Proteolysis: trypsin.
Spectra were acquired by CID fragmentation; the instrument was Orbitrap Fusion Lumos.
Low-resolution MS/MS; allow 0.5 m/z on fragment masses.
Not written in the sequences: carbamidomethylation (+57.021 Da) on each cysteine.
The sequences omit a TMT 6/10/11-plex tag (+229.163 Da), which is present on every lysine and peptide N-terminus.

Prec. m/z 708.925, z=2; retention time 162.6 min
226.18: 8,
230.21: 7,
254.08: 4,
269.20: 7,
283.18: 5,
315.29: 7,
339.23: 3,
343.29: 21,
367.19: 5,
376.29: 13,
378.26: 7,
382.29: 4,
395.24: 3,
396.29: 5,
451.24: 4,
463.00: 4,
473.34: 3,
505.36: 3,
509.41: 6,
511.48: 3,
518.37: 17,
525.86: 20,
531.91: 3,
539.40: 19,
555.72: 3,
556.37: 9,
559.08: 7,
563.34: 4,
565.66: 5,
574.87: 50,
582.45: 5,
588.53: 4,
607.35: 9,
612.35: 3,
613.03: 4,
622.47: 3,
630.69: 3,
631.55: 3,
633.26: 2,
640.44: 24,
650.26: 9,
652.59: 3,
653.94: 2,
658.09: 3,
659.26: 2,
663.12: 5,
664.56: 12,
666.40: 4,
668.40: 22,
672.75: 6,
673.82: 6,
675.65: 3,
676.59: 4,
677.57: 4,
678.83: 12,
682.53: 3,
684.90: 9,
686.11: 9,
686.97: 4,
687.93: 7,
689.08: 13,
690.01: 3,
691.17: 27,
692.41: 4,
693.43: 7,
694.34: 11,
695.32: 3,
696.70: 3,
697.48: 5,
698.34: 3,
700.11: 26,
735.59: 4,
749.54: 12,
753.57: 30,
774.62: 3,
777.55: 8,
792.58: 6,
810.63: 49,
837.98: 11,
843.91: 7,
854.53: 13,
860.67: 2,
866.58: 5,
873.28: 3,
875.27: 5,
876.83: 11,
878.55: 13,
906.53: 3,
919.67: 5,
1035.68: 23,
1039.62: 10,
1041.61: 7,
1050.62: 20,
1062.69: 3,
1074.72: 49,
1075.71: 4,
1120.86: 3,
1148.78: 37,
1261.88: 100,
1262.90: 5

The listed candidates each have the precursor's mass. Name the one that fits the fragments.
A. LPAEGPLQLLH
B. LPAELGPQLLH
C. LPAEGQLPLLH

Which one? B, LPAELGPQLLH. Matched b and y fragment ions: 12 for A, 15 for B and 12 for C.

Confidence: near certain
Explained peaks:
| m/z | ion |
|---|---|
| 269.20 | y2 |
| 382.29 | y3 |
| 607.35 | y5 |
| 664.56 | y6 |
| 777.55 | y7 |
| 906.53 | y8 |
| 1074.72 | y10 |
| 343.29 | b1 |
| 511.48 | b3 |
| 640.44 | b4 |
| 753.57 | b5 |
| 810.63 | b6 |
| 1035.68 | b8 |
| 1148.78 | b9 |
| 1261.88 | b10 |
| 622.47 | b4-H2O |
| 735.59 | b5-H2O |
| 792.58 | b6-H2O |
| 315.29 | a1 |
| 700.11 | p-H2O 2+ |
| 1075.71 | y10 iso1 |
| 1262.90 | b10 iso1 |